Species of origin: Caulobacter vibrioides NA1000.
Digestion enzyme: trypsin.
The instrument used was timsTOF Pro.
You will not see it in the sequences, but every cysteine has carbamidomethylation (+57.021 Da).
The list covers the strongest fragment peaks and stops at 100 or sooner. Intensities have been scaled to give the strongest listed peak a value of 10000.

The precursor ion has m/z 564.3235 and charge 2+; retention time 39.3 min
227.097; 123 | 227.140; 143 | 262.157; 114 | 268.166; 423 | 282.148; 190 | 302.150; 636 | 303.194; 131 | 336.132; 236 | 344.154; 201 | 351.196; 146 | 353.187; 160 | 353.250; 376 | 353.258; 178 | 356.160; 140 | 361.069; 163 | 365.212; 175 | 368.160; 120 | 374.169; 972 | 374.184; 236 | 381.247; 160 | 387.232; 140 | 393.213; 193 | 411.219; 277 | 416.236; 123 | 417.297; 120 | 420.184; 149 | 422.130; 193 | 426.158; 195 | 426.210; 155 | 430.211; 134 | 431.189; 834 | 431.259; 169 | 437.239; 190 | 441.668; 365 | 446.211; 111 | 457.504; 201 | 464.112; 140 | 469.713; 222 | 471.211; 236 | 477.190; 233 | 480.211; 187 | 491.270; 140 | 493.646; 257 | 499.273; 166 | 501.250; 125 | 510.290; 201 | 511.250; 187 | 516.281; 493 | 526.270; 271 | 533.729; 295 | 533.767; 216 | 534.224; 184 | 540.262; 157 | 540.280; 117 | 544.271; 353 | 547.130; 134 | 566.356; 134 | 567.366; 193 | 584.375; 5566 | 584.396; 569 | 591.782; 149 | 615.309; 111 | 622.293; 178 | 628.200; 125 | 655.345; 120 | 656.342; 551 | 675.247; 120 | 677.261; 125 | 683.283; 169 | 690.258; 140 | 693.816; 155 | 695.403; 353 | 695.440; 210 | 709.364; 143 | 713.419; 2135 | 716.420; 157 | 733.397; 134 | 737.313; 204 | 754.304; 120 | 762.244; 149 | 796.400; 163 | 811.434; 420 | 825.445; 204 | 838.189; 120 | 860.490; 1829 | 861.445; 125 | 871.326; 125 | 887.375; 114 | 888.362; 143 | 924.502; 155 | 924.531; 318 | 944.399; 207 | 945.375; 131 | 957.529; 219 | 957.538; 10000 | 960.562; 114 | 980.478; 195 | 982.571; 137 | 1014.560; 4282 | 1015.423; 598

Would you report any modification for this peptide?
No.

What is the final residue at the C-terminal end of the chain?
Lysine, symbol K.

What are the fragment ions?
584.375 = y6, 713.419 = y7, 860.490 = y8, 957.538 = y9, 1014.560 = y10, 268.166 = b3, 544.271 = b5, 825.445 = b8, 924.531 = b9, 695.403 = y7-H2O, 499.273 = y10-NH3++, 526.270 = b5-H2O, 516.281 = a5, 302.150 = internal GPF, 356.160 = internal PFE-H2O, 374.169 = internal PFE, 381.247 = internal PALV, 431.189 = internal GPFE, 655.345 = internal PFEPAL

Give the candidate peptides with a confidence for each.
- LGPFEPALVGK: 99%

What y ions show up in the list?
y6, y7, y8, y9 and y10.

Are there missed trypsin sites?
None present.

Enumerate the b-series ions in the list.
b3, b5, b8 and b9.